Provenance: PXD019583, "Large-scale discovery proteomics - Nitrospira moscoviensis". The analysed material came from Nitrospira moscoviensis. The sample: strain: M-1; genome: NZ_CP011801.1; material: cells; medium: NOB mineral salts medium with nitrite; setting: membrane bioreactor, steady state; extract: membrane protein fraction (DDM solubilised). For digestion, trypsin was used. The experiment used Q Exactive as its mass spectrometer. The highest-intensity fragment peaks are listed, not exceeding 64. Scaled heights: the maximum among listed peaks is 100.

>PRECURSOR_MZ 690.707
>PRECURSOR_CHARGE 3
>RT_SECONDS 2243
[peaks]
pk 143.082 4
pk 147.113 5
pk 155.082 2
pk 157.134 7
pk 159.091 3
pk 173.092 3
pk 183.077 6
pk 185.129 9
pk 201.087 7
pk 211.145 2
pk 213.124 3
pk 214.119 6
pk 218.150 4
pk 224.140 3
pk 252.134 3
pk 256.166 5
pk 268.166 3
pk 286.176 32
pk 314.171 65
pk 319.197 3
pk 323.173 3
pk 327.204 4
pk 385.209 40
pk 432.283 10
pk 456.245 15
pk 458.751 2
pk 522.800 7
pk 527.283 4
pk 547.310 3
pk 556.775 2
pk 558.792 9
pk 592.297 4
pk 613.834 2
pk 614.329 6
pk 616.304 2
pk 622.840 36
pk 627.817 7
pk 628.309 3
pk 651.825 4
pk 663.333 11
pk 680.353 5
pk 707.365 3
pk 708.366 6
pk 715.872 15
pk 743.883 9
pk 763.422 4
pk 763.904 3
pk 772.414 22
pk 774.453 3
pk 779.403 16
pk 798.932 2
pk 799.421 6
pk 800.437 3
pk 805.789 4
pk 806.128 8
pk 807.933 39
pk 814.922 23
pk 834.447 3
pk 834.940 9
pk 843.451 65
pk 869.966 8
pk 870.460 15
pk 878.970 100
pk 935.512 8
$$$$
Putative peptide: [Formyl]-TAIAAALADAENRARDLTAK
Posterior probability: 90%
Mods: formylation on the N-terminus | Formula: C86H148N28O31 | Monoisotopic mass: 2069.0865 Da | Organism: Nitrospira moscoviensis | Order not fixed by the main ion series: T1-A2, A10-E11, N12-R13, A14-R15
Marked peaks: 143.082 = int. AA, 147.113 = y1, 157.134 = int. AI-28, 173.092 = a2, 183.077 = b2-18, 185.129 = int. AI, 201.087 = b2, 214.119 = int. AAA, 218.150 = y2, 256.166 = int. AIA, 286.176 = a3, 314.171 = b3, 319.197 = y3, 327.204 = int. AIAA, 385.209 = b4, 432.283 = y4, 456.245 = b5, 522.800 = y9^2, 527.283 = b6, 547.310 = y5, 613.834 = y11-18^2, 614.329 = y11-17^2, 622.840 = y11^2, 680.353 = y12^2, 707.365 = y13-17^2, 715.872 = y13^2, 763.904 = y14-17^2, 772.414 = y14^2, 774.453 = y7, 798.932 = y15-18^2, 799.421 = y15-17^2, 807.933 = y15^2, 834.447 = y16-18^2, 834.940 = y16-17^2, 843.451 = y16^2, 869.966 = y17-18^2, 870.460 = y17-17^2, 878.970 = y17^2, 935.512 = y18^2